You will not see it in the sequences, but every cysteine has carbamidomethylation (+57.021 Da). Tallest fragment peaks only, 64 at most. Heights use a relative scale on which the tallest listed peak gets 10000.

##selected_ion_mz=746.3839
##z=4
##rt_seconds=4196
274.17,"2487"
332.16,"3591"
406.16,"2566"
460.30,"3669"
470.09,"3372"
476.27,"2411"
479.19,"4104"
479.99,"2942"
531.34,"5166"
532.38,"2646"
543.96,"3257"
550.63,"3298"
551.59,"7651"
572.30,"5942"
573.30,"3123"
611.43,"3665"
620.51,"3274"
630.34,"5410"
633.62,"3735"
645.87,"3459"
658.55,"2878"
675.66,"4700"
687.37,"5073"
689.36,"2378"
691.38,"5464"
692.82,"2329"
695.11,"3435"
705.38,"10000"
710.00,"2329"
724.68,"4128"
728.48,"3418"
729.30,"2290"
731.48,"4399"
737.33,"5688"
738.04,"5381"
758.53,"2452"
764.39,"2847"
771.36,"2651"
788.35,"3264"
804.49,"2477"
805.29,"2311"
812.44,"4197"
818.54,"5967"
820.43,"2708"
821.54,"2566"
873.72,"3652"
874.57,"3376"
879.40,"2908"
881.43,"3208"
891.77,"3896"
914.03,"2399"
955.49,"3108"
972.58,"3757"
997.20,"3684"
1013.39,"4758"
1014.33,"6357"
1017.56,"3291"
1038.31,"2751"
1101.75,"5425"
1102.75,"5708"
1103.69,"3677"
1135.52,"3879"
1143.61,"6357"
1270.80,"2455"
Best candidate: MFGFQAAGAAPLVLGHDVENPETVATAIR (confidence 0.90)
Elemental formula: C133H208N36O40S
Precursor neutral mass: 2981.506 Da
Order taken from the database: M1-Q5, A6-A9, A10-V18, E19-N20, P21-E22, T26-R29
Assignments:
460.30 y4
531.34 y5
611.43 b5
630.34 y6
731.48 y7
881.43 b9
891.77 b18(2+)
1013.39 b20(2+)

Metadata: Species: Cutibacterium granulosum DSM 20700. Digestion was done with trypsin. These are CID spectra acquired on Orbitrap Fusion Lumos. Expect fragment mass errors of up to 0.5 m/z.